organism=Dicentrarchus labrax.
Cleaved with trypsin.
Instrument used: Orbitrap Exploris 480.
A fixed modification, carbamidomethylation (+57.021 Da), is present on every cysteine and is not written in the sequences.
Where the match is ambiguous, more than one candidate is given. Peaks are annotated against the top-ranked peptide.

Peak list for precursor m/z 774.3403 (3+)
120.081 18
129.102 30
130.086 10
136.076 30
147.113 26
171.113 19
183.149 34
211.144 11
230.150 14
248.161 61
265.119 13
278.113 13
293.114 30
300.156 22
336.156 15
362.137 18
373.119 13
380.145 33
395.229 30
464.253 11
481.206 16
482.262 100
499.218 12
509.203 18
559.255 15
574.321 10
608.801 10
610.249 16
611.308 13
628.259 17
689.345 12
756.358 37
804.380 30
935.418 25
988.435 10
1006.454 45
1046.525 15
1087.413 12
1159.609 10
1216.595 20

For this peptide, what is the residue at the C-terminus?
Lysine [K].

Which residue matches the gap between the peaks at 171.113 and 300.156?
The step is 129.043; glutamate (E) has residue mass 129.043 and matches it.

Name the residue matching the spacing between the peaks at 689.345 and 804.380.
Observed 115.035, residue mass 115.027, matched to aspartate (D).

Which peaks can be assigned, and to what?
y1 (147.113), y5 (574.321), y6 (689.345), y7 (804.380), y8 (935.418), y9 (1006.454), y11 (1216.595), y11++ (608.801), b2 (171.113), b3 (300.156), b5 (559.255), y1-H2O (129.102), y1-NH3 (130.086), y9-H2O (988.435), b10-H2O (1087.413), internal-CPD (373.119)

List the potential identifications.
VAEVCPDCSSPIAMDN(deam)AEVQK, probability 0.95

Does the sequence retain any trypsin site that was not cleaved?
Missed cleavages: none.